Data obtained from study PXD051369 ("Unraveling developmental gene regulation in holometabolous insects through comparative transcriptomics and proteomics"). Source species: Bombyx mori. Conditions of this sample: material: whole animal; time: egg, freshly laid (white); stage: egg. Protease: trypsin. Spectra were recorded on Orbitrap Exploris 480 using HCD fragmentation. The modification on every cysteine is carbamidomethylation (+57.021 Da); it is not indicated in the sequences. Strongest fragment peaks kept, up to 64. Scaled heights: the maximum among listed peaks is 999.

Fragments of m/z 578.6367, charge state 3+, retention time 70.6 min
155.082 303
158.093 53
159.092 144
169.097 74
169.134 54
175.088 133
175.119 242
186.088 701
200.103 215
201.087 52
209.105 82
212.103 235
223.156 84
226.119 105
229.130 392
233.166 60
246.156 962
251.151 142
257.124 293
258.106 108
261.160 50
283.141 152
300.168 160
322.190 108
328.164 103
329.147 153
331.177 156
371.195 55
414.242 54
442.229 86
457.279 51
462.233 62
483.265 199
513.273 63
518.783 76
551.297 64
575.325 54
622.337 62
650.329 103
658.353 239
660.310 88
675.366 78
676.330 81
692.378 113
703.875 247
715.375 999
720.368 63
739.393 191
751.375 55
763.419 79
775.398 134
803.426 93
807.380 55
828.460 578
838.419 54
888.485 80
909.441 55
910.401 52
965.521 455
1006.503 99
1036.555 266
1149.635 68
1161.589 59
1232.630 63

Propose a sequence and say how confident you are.
GAGAAGAELAHLGPVTDAR
Match confidence: 0.99

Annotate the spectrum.
155.082 (int GP), 158.093 (a3), 175.119 (y1), 186.088 (b3), 200.103 (int AGA), 201.087 (int AE), 209.105 (int AH), 223.156 (int HL-CO), 229.130 (y2-NH3), 246.156 (y2), 251.151 (int HL), 257.124 (b4), 300.168 (a5), 322.190 (int LAH), 328.164 (b5), 329.147 (int AGAE), 371.195 (int GAEL), 462.233 (y4), 483.265 (y9 2+), 518.783 (y10 2+), 575.325 (y11 2+), 658.353 (y6), 675.366 (y13 2+), 703.875 (y14 2+), 715.375 (y7), 739.393 (y15 2+), 751.375 (b10-H2O), 803.426 (y17 2+), 828.460 (y8), 965.521 (y9), 1036.555 (y10), 1149.635 (y11)

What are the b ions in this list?
b3, b4 and b5.

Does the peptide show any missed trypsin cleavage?
Zero.

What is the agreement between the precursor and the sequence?
Calc. m/z 578.6358, error +1.5 ppm.

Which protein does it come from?
Actin-interacting protein 1 (A0A8R2AI39), residues 475 to 493.